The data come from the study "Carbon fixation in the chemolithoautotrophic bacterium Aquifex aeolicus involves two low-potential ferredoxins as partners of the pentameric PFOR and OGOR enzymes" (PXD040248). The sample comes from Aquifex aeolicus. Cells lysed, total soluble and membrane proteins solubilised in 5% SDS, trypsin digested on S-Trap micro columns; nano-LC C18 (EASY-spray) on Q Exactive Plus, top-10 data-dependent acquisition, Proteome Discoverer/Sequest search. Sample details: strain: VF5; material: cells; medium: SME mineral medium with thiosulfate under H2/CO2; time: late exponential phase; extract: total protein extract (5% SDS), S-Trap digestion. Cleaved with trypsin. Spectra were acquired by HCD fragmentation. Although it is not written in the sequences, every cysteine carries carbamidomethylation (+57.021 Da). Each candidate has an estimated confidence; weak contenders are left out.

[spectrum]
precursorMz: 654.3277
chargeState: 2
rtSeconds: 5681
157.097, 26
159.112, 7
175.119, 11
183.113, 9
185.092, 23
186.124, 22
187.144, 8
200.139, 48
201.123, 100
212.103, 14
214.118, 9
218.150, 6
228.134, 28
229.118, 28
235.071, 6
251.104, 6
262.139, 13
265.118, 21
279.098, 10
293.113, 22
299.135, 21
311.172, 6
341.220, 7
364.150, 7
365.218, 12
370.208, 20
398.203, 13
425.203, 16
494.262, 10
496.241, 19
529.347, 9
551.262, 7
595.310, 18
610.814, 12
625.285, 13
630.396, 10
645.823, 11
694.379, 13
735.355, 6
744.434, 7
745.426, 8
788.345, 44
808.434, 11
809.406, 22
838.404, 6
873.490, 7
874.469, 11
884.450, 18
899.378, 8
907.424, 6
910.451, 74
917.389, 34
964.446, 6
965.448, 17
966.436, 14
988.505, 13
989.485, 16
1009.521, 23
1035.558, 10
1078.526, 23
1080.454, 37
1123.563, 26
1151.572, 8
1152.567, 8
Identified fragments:
157.097 → a(2)
185.092 → b(2)
200.139 → y(2)-H2O
201.123 → y(2)-NH3
218.150 → y(2)
299.135 → b(3)
311.172 → int PNV
365.218 → y(3)
370.208 → a(4)
398.203 → b(4)
494.262 → y(4)
595.310 → y(5)
610.814 → y(11)++
694.379 → y(6)
809.406 → y(7)
910.451 → y(8)
1009.521 → y(9)
1123.563 → y(10)
Best candidate: SPNVTDVTEFAK (confidence 0.99)
PTMs: none | Calculated monoisotopic mass: 1306.6405 Da | Precursor mass error: +0.3 ppm | Explained intensity: 43% | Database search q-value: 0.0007 | Neutral mass: 1306.641 Da | Order not fixed by the main ion series: A11-K12